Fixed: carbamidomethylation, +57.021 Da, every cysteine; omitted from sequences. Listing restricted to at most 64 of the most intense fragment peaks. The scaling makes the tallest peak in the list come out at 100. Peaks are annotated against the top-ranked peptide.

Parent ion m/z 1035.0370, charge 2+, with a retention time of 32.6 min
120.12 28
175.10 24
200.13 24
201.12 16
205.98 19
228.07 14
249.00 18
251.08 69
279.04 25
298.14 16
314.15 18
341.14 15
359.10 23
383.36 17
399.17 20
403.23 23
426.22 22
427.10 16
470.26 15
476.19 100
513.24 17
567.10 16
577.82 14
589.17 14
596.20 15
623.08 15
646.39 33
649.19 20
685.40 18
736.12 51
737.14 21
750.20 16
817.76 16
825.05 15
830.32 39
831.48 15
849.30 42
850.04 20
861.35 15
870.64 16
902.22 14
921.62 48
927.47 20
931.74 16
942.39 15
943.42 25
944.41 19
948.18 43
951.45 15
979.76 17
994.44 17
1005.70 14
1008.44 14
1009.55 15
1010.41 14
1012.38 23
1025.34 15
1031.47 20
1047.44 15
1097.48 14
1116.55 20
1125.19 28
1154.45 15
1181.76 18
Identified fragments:
476.19 y4
921.62 y18++
830.32 y8
646.39 y6
120.12 immonium F
943.42 y9
175.10 y1
200.13 a2
944.41 y9 M+1
831.48 y8 M+1
228.07 b2
589.17 y5
Leading candidate: NIPNESGEADVIALGIPFGR (confidence 90%)
Modifications: none
Chemical formula: C91H145N25O30
Monoisotopic mass: 2068.0589 Da
Precursor error: +0.3 ppm
Matched intensity: 27%
Source protein: Hephaestus, isoform Y (heph, A0A0B4K6W9)
Residues: 374-393
Protein's organism: Drosophila melanogaster
Observed mass: 2068.059 Da

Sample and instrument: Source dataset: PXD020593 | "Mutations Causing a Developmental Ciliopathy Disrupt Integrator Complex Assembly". The study covers Drosophila melanogaster and Homo sapiens. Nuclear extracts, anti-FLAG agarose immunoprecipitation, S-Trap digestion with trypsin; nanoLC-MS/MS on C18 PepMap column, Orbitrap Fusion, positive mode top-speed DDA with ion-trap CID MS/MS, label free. Conditions of this sample: strain: S2. enzyme=trypsin. The peptides were measured on Orbitrap Fusion. Fragments were measured at unit resolution, so match them within 0.5 m/z.